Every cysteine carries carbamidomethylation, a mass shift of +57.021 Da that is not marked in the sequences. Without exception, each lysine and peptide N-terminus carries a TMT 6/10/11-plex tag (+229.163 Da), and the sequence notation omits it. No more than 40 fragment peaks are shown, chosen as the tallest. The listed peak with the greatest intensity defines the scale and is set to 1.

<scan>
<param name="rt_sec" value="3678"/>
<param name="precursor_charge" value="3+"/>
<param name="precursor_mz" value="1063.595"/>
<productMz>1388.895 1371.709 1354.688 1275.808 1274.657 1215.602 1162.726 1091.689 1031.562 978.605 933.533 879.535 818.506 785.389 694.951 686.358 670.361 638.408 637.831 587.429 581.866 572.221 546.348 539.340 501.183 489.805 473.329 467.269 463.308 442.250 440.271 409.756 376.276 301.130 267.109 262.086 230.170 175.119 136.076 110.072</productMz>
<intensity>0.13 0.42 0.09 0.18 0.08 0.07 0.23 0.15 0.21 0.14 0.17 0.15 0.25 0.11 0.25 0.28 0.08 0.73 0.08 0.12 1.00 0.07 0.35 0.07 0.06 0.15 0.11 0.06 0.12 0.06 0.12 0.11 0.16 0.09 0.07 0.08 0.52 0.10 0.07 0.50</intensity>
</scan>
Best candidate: KYEVLALLYHEPPEDDKASQR, probability 0.99
Mods: only the fixed ones
Bond coverage: 12 of 20
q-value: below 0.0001
Organism: Mus musculus
Peaks accounted for:
- immonium H, 110.07
- immonium Y, 136.08
- y1, 175.12
- tag ion, 230.17
- internal HE, 267.11
- internal YH, 301.13
- y5++, 409.76
- b3++, 440.27
- y6++, 467.27
- b4++, 489.81
- b5++, 546.35
- b6++, 581.87
- b1, 587.43
- y9++, 637.83
- b7++, 638.41
- y10++, 686.36
- b8++, 694.95
- y5, 818.51
- b3, 879.54
- y6, 933.53
- b4, 978.61
- b5, 1091.69
- b6, 1162.73
- y9, 1274.66
- b7, 1275.81
- y10-NH3, 1354.69
- y10, 1371.71
- b8, 1388.90

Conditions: The sample was sourced from Mus musculus. Experimental condition: material: skeletal muscle. Digested with trypsin. The instrument in this experiment was Q Exactive HF.